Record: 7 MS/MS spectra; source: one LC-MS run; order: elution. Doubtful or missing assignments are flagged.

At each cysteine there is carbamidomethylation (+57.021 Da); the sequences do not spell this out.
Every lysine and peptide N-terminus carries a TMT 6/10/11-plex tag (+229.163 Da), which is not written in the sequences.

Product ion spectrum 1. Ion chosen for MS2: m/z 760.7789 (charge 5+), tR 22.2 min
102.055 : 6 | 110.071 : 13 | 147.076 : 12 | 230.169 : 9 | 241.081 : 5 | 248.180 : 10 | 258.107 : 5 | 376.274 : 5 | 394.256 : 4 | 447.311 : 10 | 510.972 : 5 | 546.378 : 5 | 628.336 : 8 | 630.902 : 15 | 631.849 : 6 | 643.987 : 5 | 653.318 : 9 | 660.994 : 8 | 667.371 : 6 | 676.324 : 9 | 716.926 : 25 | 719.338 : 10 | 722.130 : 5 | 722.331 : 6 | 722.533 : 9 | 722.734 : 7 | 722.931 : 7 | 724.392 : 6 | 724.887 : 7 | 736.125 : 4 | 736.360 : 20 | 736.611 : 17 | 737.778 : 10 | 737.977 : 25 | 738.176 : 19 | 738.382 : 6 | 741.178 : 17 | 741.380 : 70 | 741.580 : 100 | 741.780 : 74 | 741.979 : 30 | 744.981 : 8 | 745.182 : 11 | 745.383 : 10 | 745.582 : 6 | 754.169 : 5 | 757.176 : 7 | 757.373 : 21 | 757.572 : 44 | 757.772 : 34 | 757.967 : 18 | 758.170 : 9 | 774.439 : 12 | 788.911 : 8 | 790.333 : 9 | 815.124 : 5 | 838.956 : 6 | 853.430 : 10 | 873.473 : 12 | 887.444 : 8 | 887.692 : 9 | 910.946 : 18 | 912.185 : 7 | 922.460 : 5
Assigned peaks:
parent-H3PO4 5+ 2nd isotope	741.58
parent-H3PO4 5+ 3rd isotope	741.78
parent-H3PO4 5+ isotope	741.38
parent-NH3 5+ isotope	757.57
parent-NH3 5+ 2nd isotope	757.77
y10 2+	716.93
parent-NH3 5+	757.37
parent-NH3 5+ 3rd isotope	757.97
parent-H3PO4 5+	741.18
y8 2+	630.90
H immonium	110.07
y11 2+	774.44
y13-H3PO4 2+	873.47
y2	447.31
b12 2+	853.43
cleaved tag	230.17
y14 3+	660.99
b11 2+	788.91
b10 2+ isotope	724.89
parent-H2O 5+	757.18
y12 2+	838.96
b9 2+	667.37
b10 2+	724.39
E immonium	102.06
b8 2+	631.85
y13 2+	922.46
y3	546.38
y1	376.27
b3 2+	394.26
Peptide: AKETSESAANEENHS[Phospho]EN[Deamidated]GDAKTNAVAK
Chance of being right: 90%
Theoretical neutral mass: 3798.8721 Da | Mass error: -3.7 ppm | Bond coverage: 15 of 26

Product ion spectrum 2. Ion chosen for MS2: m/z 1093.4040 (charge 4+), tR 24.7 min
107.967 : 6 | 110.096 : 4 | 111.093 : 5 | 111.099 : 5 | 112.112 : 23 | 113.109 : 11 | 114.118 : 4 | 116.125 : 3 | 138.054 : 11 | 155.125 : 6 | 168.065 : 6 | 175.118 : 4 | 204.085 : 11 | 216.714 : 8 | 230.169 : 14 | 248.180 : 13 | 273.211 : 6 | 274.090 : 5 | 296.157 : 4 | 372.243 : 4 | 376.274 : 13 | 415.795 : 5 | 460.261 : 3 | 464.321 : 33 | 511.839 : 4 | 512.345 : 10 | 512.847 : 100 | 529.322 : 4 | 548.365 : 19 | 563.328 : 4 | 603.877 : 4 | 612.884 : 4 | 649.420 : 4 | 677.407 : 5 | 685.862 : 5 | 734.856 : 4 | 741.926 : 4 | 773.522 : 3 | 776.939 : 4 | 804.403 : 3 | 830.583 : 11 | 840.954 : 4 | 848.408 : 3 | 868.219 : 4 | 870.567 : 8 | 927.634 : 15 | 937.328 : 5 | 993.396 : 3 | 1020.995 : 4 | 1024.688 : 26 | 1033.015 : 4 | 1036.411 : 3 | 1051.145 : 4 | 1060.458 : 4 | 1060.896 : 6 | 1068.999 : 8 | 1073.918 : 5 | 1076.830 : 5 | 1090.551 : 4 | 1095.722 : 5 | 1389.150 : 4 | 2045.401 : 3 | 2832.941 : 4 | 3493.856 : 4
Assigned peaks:
y4 2+	464.32
y4	927.63
cleaved tag	230.17
y1	376.27
y3	830.58
y3 2+	415.80
Peptide: SARLSAHSGSNRAVLCTIKPTPPKPEPKPK
Chance of being right: 60%

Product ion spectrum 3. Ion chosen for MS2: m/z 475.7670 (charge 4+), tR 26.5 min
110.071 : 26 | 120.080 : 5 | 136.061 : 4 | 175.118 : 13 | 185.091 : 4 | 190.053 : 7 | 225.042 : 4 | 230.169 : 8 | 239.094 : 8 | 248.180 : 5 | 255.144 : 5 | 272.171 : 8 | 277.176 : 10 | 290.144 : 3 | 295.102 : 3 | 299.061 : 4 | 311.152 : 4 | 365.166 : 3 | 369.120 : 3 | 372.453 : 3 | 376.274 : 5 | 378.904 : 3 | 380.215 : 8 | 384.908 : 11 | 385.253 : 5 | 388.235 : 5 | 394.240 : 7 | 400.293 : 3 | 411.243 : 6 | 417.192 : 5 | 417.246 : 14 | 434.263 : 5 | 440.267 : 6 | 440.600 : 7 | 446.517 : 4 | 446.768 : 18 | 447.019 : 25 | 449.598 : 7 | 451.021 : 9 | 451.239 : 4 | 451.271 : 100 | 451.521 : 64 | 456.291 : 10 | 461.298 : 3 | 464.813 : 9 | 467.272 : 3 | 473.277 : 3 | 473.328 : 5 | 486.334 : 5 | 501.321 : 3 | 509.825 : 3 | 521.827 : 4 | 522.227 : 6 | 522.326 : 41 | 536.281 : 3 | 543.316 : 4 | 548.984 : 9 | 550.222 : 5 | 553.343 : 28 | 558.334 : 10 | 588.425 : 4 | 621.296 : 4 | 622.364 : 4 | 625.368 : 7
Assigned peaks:
parent-H3PO4 4+	451.27
parent-H3PO4 4+ isotope	451.52
b5 2+	522.33
y5	553.34
H immonium	110.07
y1	175.12
y4	456.29
y5 2+	277.18
b4 2+	464.81
cleaved tag	230.17
y2	272.17
y7-H3PO4 2+	380.22
b7-H3PO4 2+	625.37
b6 3+	394.24
y2-NH3	255.14
y3	385.25
y6-H3PO4	622.36
b3 2+	400.29
Peptide: KVLEN[Deamidated]HS[Phospho]PAIPR
Chance of being right: 85%
Theoretical neutral mass: 1899.0385 Da | Mass error: +0.2 ppm | Bond coverage: 9 of 11

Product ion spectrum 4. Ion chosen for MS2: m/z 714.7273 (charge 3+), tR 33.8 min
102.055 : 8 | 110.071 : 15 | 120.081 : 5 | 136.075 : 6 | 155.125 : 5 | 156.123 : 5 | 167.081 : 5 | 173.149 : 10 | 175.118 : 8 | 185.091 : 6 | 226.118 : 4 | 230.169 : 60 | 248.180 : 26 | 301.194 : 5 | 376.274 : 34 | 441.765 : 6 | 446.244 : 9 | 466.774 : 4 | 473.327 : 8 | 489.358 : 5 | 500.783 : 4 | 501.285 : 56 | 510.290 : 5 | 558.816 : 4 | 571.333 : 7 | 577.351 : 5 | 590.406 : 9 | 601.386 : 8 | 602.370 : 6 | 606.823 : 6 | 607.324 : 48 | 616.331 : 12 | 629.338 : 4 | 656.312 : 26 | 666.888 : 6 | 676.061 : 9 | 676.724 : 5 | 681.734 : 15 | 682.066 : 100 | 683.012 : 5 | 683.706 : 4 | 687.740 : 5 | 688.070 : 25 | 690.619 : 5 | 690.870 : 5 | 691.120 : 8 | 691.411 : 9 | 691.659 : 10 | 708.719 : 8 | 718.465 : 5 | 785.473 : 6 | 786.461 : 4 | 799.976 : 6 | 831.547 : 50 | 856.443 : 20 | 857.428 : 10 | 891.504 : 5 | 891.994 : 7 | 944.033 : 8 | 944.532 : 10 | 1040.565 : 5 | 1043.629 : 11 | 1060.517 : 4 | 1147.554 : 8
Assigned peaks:
parent-H3PO4 3+	682.07
cleaved tag	230.17
b5-H3PO4 2+	501.29
y5	831.55
b7-H3PO4 2+	607.32
y1	376.27
b7 2+	656.31
y7	1043.63
b2	446.24
y3	590.41
parent-H2O 3+	708.72
E immonium	102.06
y10-H3PO4 2+	799.98
y2	489.36
y4	718.47
b4 2+	466.77
Peptide: TDEKS[Phospho]PN[Deamidated]LQTLK
Chance of being right: 90%
Theoretical neutral mass: 2141.1590 Da | Mass error: +0.5 ppm | Bond coverage: 8 of 11

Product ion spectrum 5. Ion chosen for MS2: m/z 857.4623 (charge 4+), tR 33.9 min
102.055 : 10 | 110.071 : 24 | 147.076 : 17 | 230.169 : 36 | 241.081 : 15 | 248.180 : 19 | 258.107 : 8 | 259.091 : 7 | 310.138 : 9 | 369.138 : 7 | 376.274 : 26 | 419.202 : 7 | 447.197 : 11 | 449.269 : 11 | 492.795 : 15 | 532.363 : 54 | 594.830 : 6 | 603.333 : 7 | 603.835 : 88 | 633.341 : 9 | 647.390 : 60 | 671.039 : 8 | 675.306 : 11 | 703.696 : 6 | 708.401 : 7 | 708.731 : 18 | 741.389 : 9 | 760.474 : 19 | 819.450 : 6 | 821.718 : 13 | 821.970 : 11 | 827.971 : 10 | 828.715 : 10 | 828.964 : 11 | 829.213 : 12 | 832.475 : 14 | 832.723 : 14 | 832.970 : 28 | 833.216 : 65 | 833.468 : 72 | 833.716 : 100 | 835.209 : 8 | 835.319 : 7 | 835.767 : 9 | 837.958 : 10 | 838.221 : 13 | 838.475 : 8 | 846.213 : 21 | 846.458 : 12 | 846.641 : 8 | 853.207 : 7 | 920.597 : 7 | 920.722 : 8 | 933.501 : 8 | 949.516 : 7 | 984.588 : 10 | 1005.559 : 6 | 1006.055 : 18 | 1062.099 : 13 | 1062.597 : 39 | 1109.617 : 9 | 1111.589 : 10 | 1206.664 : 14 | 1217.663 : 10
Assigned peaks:
parent-H3PO4 4+ 3rd isotope	833.72
y9 2+	603.84
parent-H3PO4 4+ 2nd isotope	833.47
parent-H3PO4 4+ isotope	833.22
y4	647.39
y3	532.36
cleaved tag	230.17
parent-H3PO4 4+	832.97
y1	376.27
H immonium	110.07
y5	760.47
y9	1206.66
b13-H3PO4 2+	1062.10
int(PPDHLN[Deamidated])	675.31
y6 2+	449.27
int(PPDH)	447.20
E immonium	102.06
int(PPD)	310.14
y8	1109.62
y11-NH3 2+	708.40
parent-NH3 4+	853.21
y9-H2O 2+	594.83
b12-H3PO4 2+	1005.56
Peptide: GKQPNS[Phospho]KEDNEILPPDHLN[Deamidated]GVK
Chance of being right: 45%

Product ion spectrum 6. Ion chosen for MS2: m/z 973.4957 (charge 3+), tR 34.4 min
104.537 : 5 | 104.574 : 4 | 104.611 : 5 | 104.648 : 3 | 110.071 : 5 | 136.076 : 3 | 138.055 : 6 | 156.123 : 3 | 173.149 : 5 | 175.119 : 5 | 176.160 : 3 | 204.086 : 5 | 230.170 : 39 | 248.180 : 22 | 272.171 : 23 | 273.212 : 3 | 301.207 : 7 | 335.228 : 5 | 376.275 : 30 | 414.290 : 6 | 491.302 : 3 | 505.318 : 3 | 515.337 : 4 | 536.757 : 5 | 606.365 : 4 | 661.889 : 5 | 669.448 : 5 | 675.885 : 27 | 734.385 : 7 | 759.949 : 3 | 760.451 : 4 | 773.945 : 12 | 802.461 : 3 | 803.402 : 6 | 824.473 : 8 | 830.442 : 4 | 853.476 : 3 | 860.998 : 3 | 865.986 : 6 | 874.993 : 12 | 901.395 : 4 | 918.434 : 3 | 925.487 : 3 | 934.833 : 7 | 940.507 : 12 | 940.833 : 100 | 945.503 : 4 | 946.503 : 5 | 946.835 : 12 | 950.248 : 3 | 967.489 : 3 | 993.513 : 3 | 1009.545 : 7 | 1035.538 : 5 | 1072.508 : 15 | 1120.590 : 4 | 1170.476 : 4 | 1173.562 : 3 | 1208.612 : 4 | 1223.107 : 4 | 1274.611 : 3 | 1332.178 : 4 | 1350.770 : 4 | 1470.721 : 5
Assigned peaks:
parent-H3PO4 3+	940.83
cleaved tag	230.17
y1	376.28
b8 2+	675.89
y9-H3PO4	1072.51
b12 2+	874.99
b10 2+	773.95
b11 2+	824.47
y5	734.39
b15 2+	1009.55
b1	301.21
b2	414.29
b12-H2O 2+	865.99
y6-H3PO4	803.40
y9-H3PO4 2+	536.76
y13-H3PO4	1470.72
b6	830.44
y6	901.40
b8	1350.77
b3	515.34
y9	1170.48
b20-H3PO4 2+	1223.11
y11-H3PO4	1274.61
parent-H2O 3+	967.49
y2	491.30
y7-H3PO4	918.43
y10-H3PO4	1173.56
b7	993.51
a1	273.21
Y immonium	136.08
Peptide: ALTGEEYKPVTTPGN[Deamidated]S[Phospho]GGEDK
Chance of being right: 90%
Theoretical neutral mass: 2917.4567 Da | Mass error: +3.0 ppm | Bond coverage: 13 of 20

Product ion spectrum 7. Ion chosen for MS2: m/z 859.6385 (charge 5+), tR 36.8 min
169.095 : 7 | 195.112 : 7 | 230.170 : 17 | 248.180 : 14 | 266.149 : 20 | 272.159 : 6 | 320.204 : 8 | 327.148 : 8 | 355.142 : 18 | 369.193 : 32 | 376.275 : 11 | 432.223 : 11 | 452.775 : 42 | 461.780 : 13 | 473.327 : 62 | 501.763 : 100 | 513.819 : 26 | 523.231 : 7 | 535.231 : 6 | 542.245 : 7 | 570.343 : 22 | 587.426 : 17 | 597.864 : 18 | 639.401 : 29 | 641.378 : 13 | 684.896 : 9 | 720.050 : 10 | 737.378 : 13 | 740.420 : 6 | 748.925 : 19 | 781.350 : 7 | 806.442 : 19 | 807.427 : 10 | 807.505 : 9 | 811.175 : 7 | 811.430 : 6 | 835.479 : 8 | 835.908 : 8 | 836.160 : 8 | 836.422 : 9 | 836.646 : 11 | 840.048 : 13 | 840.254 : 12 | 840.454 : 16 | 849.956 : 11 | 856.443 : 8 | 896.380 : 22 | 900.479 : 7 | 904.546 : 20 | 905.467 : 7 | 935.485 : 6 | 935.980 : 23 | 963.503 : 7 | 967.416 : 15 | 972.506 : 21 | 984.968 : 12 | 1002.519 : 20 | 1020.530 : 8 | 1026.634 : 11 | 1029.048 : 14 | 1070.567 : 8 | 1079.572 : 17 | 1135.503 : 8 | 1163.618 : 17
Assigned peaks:
y7 2+	501.76
y2	473.33
y7-H3PO4 2+	452.78
y4 2+	369.19
y4-H3PO4	639.40
b6 2+	513.82
y16-H3PO4 2+	935.98
b16 2+	972.51
int(PAP)	266.15
y7-H3PO4	904.55
y7	1002.52
b12 2+	806.44
b11 2+	748.93
int(PPC)	355.14
b8 2+	597.86
b18 2+	1079.57
b20 2+	1163.62
b1	587.43
cleaved tag	230.17
b17 2+	1029.05
b9 2+	641.38
y4	737.38
y16 2+	984.97
b13 2+	849.96
b6	1026.63
y1	376.28
b10 2+	684.90
y4-H3PO4 2+	320.20
b17-NH3 2+	1020.53
b18-H2O 2+	1070.57
y6	905.47
int(PTVED)	542.25
b14 2+	900.48
int(PP)	195.11
b16-H2O 2+	963.50
int(PAPPC)	523.23
int(AP)	169.10
int(GIT)	272.16
b15-NH3 2+	935.49
Peptide: KPSPSAPASSQN[Deamidated]STSGITPAPPCPTVEDAPPAPS[Phospho]PK
Chance of being right: 85%
Theoretical neutral mass: 4293.1485 Da | Mass error: +1.8 ppm | Bond coverage: 18 of 35

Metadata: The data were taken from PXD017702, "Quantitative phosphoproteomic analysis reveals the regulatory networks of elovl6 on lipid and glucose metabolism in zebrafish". The sample was obtained from Danio rerio. Liver lysis in 8 M urea, trypsin digestion, TMT labelling and pooling, high-pH reverse-phase fractionation into 6 fractions, IMAC phosphopeptide enrichment; nanoLC (EASY-nLC 1000) Q Exactive Plus DDA, HCD. Protease for the digest: trypsin. Precursors were fragmented using HCD; instrument: Q Exactive Plus.